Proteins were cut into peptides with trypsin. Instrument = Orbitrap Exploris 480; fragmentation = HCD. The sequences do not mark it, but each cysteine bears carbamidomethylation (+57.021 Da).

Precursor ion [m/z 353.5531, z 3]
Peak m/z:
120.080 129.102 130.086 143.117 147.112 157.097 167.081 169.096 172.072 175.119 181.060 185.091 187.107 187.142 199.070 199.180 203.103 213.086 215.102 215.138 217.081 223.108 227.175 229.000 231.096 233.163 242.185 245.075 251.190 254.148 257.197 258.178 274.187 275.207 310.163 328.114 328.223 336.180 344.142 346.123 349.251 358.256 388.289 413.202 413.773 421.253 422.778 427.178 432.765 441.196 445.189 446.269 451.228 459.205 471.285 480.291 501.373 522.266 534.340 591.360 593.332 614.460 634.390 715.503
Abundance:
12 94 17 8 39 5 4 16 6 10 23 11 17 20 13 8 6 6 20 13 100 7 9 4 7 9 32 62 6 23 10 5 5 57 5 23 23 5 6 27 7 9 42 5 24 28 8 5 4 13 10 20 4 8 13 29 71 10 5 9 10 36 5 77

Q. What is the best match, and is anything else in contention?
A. VDETILLKK
ID confidence: 99%

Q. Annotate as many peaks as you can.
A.
m/z 147.112: y1
m/z 275.207: y2
m/z 388.289: y3
m/z 501.373: y4
m/z 251.190: y4^2+
m/z 614.460: y5
m/z 715.503: y6
m/z 358.256: y6^2+
m/z 422.778: y7^2+
m/z 480.291: y8^2+
m/z 215.102: b2
m/z 344.142: b3
m/z 445.189: b4
m/z 129.102: y1-18
m/z 130.086: y1-17
m/z 257.197: y2-18
m/z 258.178: y2-17
m/z 349.251: y6-18^2+
m/z 413.773: y7-18^2+
m/z 471.285: y8-18^2+
m/z 427.178: b4-18
m/z 187.107: a2
m/z 187.142: int(TI-28)
m/z 199.180: int(IL-28)
m/z 203.103: int(ET-28)
m/z 213.086: int(ET-18)
m/z 215.138: int(TI)
m/z 217.081: int(DE-28)
m/z 227.175: int(IL)
m/z 231.096: int(ET)
m/z 242.185: int(LK)
m/z 245.075: int(DE)
m/z 328.114: int(DET-18)
m/z 328.223: int(TIL)
m/z 346.123: int(DET)
m/z 459.205: int(DETI)

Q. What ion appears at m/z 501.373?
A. Peak m/z 501.373 -> y4: the last 4 residues (LLKK), charge 1+.

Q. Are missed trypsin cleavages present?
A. Yes, 1; the enzyme did not cut after K8.

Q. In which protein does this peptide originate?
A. COP9/Signalosome and eIF3 complex-shared subunit 1 (cif-1, Q94261), residues 279 to 287.